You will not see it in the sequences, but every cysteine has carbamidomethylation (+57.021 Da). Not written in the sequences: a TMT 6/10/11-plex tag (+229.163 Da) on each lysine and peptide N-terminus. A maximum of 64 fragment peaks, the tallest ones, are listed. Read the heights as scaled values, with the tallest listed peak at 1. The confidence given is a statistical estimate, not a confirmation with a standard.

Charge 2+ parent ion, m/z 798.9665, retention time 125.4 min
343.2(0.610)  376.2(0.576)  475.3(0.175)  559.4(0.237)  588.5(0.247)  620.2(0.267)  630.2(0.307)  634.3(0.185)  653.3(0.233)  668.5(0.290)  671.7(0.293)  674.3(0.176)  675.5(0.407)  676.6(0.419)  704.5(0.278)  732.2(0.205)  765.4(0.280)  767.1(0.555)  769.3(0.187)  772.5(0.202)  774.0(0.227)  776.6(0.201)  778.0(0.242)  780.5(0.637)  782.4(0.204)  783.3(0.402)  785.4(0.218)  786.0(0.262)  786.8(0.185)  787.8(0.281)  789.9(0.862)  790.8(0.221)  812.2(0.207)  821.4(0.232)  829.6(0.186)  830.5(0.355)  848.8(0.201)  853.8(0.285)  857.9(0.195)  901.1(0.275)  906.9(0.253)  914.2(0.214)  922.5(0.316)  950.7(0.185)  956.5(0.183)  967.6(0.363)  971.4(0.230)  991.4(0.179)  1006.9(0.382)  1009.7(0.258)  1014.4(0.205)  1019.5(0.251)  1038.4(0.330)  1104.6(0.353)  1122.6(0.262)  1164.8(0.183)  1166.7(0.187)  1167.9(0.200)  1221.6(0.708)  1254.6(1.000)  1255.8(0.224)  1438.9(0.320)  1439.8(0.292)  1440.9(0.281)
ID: ISEAYESLVK
How sure: 0.99
Modifications: only the fixed ones; Calculated mass: 1595.9176 Da; Precursor error: +0.5 ppm; Explained intensity: 38%; Source protein: Angiomotin-like protein 1 (AMOTL1, Q8IY63); Position in protein: 479-488; Observed mass: 1595.918 Da; Order not shown by the fragments: S2-E3, Y5-E6
Ion assignments:
- 343.2: b1
- 376.2: y1
- 475.3: y2
- 559.4: b3
- 588.5: y3
- 630.2: b4
- 675.5: y4
- 789.9: precursor-18^2
- 922.5: b6
- 967.6: y6
- 991.4: b7-18
- 1009.7: b7
- 1038.4: y7
- 1104.6: b8-18
- 1122.6: b8
- 1221.6: b9
- 1254.6: y9
- 1255.8: y9+i

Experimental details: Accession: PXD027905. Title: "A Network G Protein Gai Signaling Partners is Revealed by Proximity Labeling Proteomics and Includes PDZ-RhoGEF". The biological material was derived from Homo sapiens. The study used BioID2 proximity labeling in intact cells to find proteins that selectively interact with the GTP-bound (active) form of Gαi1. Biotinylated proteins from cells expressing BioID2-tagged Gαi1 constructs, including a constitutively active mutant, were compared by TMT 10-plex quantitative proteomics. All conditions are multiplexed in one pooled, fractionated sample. Digestion was done with trypsin. Acquisition: CID on Orbitrap Fusion. The fragment scans are low resolution (about ±0.5 m/z).